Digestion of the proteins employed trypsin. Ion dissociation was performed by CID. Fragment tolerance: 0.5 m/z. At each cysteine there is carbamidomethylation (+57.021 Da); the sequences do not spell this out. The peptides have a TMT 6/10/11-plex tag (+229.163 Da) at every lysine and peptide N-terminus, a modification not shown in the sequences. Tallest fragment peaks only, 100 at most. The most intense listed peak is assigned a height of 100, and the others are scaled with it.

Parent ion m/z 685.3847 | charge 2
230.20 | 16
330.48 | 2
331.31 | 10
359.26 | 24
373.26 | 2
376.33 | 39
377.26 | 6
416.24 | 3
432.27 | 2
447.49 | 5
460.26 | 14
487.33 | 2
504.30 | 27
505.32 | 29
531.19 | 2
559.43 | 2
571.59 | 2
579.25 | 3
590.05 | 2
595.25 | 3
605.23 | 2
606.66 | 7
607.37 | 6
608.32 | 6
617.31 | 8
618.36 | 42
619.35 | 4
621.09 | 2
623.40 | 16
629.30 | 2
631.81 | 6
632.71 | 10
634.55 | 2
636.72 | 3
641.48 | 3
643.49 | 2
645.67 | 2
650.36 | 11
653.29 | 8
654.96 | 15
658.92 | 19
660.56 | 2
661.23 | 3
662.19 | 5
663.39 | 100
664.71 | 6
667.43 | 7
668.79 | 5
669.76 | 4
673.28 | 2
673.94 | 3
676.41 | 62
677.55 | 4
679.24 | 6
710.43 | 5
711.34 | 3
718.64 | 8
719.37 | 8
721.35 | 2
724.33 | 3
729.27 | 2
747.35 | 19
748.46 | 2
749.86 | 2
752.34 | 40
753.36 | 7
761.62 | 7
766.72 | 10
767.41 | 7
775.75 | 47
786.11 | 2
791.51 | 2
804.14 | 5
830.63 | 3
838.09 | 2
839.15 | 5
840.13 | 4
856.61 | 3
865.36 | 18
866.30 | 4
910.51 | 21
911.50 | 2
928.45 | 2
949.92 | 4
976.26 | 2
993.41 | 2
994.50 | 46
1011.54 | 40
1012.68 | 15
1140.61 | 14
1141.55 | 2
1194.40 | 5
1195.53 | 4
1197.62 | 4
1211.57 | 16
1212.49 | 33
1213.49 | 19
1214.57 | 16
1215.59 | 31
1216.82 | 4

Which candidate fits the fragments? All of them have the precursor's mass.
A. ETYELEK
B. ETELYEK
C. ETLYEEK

Candidate A: ETYELEK. Counting the matched b and y ions gives 12 for A, 9 for B and 9 for C.

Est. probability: 0.99
Matched peaks: p-18^2 676.41; b6 994.50; y3 618.36; b4 752.34; y6 1011.54; y1 376.33; y2 505.32; b1 or y1-17 359.26; y5 910.51; y4 747.35; b5 865.36; b3 623.40; y6 M+1 1012.68; b2 460.26; a1 331.31; b4 M+1 753.36; y1 M+1 377.26; y3 M+1 619.35; b5 M+1 866.30; a3 595.25; a4 724.33; y5 M+1 911.50; a2 432.27; y2-18 487.33; y4 M+1 748.46